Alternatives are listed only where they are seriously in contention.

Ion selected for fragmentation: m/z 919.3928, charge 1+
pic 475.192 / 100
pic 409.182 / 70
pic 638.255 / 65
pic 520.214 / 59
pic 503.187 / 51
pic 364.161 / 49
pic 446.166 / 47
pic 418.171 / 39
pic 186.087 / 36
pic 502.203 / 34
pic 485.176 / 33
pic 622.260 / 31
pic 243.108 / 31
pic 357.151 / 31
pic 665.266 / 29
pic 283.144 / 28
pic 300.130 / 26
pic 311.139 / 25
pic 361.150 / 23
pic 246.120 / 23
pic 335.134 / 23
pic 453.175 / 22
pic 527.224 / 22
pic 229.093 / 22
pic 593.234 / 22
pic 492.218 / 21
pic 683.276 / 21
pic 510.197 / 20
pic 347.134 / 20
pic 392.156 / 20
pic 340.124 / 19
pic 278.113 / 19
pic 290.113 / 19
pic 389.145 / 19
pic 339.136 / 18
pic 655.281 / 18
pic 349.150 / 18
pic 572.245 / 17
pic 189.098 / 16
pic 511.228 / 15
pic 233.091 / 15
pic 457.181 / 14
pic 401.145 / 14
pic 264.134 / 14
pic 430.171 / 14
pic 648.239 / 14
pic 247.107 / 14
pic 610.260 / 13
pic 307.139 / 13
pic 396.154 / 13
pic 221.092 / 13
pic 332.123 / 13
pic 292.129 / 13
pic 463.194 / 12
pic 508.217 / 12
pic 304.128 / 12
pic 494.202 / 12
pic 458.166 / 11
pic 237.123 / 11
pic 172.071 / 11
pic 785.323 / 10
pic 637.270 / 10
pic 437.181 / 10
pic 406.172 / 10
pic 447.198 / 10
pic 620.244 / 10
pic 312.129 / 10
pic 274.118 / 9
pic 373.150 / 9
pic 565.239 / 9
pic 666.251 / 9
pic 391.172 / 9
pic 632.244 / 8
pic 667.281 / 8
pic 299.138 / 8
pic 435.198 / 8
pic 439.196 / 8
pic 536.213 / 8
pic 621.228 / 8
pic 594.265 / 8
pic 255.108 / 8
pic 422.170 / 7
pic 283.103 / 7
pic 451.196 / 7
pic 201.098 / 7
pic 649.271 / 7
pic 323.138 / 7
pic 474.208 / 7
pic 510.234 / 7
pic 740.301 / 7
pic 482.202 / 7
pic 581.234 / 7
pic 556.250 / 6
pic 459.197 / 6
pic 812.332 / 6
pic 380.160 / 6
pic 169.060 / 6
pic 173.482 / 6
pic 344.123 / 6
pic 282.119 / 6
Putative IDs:
  YGGGGQYFA [0.98]
Monoisotopic mass: 918.3872 Da | Mass error: -1.8 ppm | Backbone bonds with an ion: 6 of 8 | Measured neutral mass: 918.386 Da | Residues whose order the peaks leave open: Y1-G2, F8-A9
Explained peaks:
520.214: b_6
503.187: b_6-NH3
364.161: a_5
502.203: b_6-H2O
665.266: b_7-H2O
335.134: b_4
492.218: a_6
683.276: b_7
392.156: b_5
278.113: b_3
655.281: a_7
307.139: a_4
221.092: b_2
237.123: y_2
666.251: b_7-NH3
510.234: y_4-H2O
812.332: b_8-H2O

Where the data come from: The analysed material came from Homo sapiens. The sample: run type: fraction series; strain: SK-N-MC expressing HLA-A*02:01; material: cells; health: Ewing sarcoma; treatment: untreated; extract: HLA class I peptides (bb7.2 immunoprecipitation); fraction: 4. The spectra come from peptides that were not subjected to protease digestion. Instrument: Orbitrap Fusion.